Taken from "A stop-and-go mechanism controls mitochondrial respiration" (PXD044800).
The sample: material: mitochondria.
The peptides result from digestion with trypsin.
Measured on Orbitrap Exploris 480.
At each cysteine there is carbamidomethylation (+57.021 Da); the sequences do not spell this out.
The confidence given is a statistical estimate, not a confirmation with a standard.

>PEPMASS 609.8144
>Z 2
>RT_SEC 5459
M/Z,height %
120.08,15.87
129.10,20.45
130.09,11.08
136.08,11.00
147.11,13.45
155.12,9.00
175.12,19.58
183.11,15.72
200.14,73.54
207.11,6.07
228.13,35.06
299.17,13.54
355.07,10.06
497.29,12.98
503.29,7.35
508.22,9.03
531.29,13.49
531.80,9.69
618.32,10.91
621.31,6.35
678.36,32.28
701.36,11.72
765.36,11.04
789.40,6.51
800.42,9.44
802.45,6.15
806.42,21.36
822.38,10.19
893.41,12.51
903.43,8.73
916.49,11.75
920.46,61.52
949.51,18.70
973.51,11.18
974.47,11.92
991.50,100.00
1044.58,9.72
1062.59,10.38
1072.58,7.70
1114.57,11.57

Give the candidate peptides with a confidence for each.
#1 NLANQFNLER	99%

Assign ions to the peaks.
175.12 y1; 531.29 y4; 678.36 y5; 806.42 y6; 920.46 y7; 991.50 y8; 228.13 b2; 299.17 b3; 903.43 y7-NH3; 974.47 y8-NH3; 200.14 a2; 120.08 imm(F)